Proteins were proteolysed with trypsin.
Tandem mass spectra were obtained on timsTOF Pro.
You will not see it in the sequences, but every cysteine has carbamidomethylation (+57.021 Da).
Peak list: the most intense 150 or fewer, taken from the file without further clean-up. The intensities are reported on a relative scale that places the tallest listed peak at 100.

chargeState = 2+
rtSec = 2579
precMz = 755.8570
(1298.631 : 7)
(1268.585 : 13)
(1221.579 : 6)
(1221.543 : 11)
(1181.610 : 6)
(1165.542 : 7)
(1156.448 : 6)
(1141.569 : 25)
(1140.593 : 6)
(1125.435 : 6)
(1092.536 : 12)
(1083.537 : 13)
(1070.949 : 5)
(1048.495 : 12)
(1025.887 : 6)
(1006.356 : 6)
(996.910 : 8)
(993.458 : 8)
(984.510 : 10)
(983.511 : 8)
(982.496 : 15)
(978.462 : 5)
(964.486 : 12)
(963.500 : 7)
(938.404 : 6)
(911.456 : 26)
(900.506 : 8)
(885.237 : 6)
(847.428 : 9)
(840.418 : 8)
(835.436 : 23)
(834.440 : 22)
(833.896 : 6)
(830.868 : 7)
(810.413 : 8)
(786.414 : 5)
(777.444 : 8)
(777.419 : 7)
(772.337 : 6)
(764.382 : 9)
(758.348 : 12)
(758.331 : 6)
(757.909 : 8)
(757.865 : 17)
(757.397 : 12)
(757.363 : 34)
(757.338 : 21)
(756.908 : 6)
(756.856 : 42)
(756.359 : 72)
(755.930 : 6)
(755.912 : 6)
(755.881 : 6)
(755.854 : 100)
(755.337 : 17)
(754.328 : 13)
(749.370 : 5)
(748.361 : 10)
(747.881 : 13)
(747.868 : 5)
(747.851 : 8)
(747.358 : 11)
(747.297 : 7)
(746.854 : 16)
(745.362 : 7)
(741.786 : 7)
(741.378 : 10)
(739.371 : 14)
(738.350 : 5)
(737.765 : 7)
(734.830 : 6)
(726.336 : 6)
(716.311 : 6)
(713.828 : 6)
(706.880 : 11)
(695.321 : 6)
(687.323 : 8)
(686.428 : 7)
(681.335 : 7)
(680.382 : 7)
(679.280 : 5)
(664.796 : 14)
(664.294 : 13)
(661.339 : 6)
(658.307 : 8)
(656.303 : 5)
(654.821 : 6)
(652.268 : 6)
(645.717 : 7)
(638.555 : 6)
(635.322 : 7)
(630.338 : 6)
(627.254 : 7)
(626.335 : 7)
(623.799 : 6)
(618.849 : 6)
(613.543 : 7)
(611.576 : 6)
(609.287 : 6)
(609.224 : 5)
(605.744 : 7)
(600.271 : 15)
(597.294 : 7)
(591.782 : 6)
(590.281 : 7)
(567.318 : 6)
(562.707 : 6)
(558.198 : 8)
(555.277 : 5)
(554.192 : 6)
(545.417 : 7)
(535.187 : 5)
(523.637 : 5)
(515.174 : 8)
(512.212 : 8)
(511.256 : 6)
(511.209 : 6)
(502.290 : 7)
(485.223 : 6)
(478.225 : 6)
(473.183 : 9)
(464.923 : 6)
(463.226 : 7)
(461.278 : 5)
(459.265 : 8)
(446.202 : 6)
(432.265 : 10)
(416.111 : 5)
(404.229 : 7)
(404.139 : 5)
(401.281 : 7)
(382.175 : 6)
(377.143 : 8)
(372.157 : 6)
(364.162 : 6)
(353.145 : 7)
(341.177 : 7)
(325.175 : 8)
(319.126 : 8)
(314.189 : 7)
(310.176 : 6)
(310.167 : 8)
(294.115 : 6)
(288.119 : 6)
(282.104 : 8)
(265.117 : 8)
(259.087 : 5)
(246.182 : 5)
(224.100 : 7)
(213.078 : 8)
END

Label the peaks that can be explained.
* 246.182 = y2+
* 282.104 = b3-H2O+
* 353.145 = b4-H2O+
* 446.202 = y4-NH3+
* 463.226 = y4+
* 511.209 = b6-H2O+
* 597.294 = y12-H2O++
* 600.271 = b7+
* 739.371 = y6+
* 746.854 = p-H2O++
* 747.358 = p-H2O++ isotope
* 755.854 = p++
* 772.337 = b9+
* 810.413 = y7+
* 911.456 = y8+
* 964.486 = y9-H2O+
* 982.496 = y9+
* 1048.495 = b11+
* 1083.537 = y10+
* 1140.593 = y11+
* 1298.631 = y13+

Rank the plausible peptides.
PDSAGTATAYLCGVK (very high)

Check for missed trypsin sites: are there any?
No.

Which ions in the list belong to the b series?
b7, b9 and b11.

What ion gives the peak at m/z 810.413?
The signal at m/z 810.413 is annotated y7+: the last 7 residues (AYLCGVK), charge 1+.

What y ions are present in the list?
y2, y4, y6, y7, y8, y9, y10, y11 and y13.